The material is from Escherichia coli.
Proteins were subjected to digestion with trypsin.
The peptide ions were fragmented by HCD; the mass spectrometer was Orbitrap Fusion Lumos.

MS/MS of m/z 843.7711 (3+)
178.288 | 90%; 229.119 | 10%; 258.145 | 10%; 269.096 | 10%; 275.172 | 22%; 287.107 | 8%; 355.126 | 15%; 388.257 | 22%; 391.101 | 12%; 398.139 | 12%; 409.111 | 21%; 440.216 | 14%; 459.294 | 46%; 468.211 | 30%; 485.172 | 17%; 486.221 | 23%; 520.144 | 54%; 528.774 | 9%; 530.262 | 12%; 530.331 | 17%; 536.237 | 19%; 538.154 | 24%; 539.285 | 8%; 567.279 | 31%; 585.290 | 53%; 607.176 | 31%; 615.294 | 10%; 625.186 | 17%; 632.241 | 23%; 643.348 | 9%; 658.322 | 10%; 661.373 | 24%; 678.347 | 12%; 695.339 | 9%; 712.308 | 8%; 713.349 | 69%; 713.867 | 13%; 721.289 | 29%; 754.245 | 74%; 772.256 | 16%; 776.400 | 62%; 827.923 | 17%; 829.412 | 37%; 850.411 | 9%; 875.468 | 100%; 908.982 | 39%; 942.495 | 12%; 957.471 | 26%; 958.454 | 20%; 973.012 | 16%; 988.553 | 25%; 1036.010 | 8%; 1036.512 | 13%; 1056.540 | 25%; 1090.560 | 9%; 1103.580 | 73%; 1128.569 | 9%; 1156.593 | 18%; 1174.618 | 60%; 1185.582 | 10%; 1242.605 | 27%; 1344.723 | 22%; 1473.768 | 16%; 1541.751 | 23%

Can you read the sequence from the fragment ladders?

Precursor record: m/z 843.7711 | charge 3+ | neutral mass 2528.291 Da.

y series (read from the C-terminus; start 19.018, water plus a proton):
y2 275.172: +256.154 = maybe K + Q; order not shown
y3 388.257: +113.085 = L/I
y4 459.294: +71.037 = A
y5 530.331: +71.037 = A
y6 661.373: +131.042 = M
y7 776.400: +115.027 = D
y8 875.468: +99.068 = V
y9 988.553: +113.085 = L/I
y10 1103.580: +115.027 = D
y11 1174.618: +71.038 = A
y13 1344.723: +170.105 = maybe A + V, or G + L/I; order not shown
y14 1473.768: +129.045 = E
Last y ion to MH+: 1055.53 = a gap of unknown composition

b ions: N-terminus first, starting mass one proton (1.007):
b? 486.221: +485.214 = a gap of unknown composition
b? 585.290: +99.069 = V
b? 713.349: +128.059 = Q
b? 957.471: +244.122 = maybe F + P, or L/I + M; order not shown
b? 1056.540: +99.069 = V
b? 1185.582: +129.042 = E
b? 1242.605: +57.023 = G
b? 1541.751: +299.146 = maybe L/I + W; order not shown

Across the two ladders, b 1242.605 to the complement of y 1174.618: 113.08 = L/I

The steps fix [485.214]VQ[244.122]VEGLADLVDMAAL[256.154], where a mass stands for residues that they leave open. L is written for L/I.

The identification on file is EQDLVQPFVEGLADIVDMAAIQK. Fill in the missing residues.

485.214 Da is EQDL, whose residues add up to 485.212.
244.122 Da is PF, whose residues add up to 244.121.
256.154 Da is QK, whose residues add up to 256.154.
Total: 2528.283 Da calculated, 2528.291 Da from the precursor.

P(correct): 99%
Annotated peaks:
* 229.119 = internal DL
* 258.145 = y_2-NH3
* 275.172 = y_2
* 355.126 = b_3-H2O
* 388.257 = y_3
* 459.294 = y_4
* 468.211 = b_4-H2O
* 486.221 = b_4
* 530.262 = internal PFVEG
* 530.331 = y_5
* 567.279 = b_5-H2O
* 585.290 = b_5
* 643.348 = internal PFVEGL
* 661.373 = y_6
* 695.339 = b_6-H2O
* 713.349 = b_6
* 776.400 = y_7
* 875.468 = y_8
* 908.982 = y_17 2+
* 957.471 = b_8
* 973.012 = y_18 2+
* 988.553 = y_9
* 1056.540 = b_9
* 1103.580 = y_10
* 1174.618 = y_11
* 1185.582 = b_10
* 1242.605 = b_11
* 1344.723 = y_13
* 1473.768 = y_14
* 1541.751 = b_14